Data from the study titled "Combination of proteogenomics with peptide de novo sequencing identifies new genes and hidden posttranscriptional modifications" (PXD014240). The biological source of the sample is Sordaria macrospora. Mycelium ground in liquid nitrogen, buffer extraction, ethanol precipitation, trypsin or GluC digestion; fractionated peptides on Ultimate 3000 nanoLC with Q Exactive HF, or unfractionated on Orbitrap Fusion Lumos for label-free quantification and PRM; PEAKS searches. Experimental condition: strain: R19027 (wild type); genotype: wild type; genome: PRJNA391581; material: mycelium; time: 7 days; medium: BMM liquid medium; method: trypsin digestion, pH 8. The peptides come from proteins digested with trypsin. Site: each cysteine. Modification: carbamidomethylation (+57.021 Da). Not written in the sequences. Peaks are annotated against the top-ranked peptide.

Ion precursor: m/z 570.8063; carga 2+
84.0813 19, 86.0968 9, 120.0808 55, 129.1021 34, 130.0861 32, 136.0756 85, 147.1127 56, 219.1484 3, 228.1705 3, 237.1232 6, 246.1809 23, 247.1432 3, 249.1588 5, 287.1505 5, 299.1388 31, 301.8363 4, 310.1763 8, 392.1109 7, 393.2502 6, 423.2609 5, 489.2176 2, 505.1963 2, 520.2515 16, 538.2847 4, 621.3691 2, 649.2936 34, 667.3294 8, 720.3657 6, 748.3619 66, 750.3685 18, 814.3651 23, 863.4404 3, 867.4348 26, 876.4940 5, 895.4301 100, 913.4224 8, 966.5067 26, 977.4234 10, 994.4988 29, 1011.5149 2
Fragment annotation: 147.1127: y1 +K, 246.1809: y2 +V, 393.2502: y3 +F, 520.2515: b4, 649.2936: b5 +E, 748.3619: b6 +V, 895.4301: b7 +F, 994.4988: b8 +V, 129.1021: y1-H2O, 130.0861: y1-NH3, 228.1705: y2-H2O, 287.1505: b2-NH3, 720.3657: a6, 867.4348: a7, 966.5067: a8, 219.1484: int VF-CO, 247.1432: int VF, 84.0813: immonium K-NH3, 120.0808: immonium F
Putative peptide: FRTDEVFVK - secure
Modified residues: none; Monoisotopic mass: 1139.5975 Da; Error: +0.5 ppm; Share of listed intensity explained: 69%; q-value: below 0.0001; Protein match: N(6)-L-threonylcarbamoyladenine synthase (SMACR_02676, A0A8S9A076); Location: 216-224; Neutral mass: 1139.598 Da
Likely co-fragmented peptide: YYM[+15.9949]EDLYK [z=2] - 310.1763: y2, 423.2609: y3, 538.2847: y4, 667.3294: y5, 814.3651: y6, 977.4234: y7